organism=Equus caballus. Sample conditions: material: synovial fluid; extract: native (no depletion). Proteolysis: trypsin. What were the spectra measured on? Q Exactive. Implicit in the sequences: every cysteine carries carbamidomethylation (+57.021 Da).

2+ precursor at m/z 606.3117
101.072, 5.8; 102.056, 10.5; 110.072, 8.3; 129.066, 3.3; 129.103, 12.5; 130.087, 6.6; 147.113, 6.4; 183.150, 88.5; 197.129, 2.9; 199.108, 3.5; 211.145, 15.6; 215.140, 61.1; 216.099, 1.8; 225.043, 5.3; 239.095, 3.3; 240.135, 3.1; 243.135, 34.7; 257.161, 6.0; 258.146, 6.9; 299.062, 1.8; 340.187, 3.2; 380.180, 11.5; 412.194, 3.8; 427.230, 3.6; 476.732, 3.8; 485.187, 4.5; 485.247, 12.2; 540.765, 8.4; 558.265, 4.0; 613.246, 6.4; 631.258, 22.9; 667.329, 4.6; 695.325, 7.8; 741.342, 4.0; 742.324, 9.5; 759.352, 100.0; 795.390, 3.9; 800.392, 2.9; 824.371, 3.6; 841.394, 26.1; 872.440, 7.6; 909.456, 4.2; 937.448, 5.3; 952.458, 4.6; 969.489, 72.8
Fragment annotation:
969.49  y8
215.14  a2
243.14  b2
129.10  y1-H2O
485.25  y8^2
102.06  immonium E
540.77  y9-H2O^2
110.07  immonium H
695.33  int PAM[+15.9949]EHL
872.44  y7
258.15  y2-NH3
130.09  y1-NH3
147.11  y1
257.16  y2-H2O
101.07  immonium Q
937.45  b8
952.46  y8-NH3
485.19  int AM[+15.9949]EH
909.46  a8
558.27  b5
476.73  y8-NH3^2
824.37  b7
340.19  b3
ID: LEPAM[+15.9949]EHLQK, very high
Theoretical neutral mass: 1210.6016 Da | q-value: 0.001 | Neutral mass: 1210.609 Da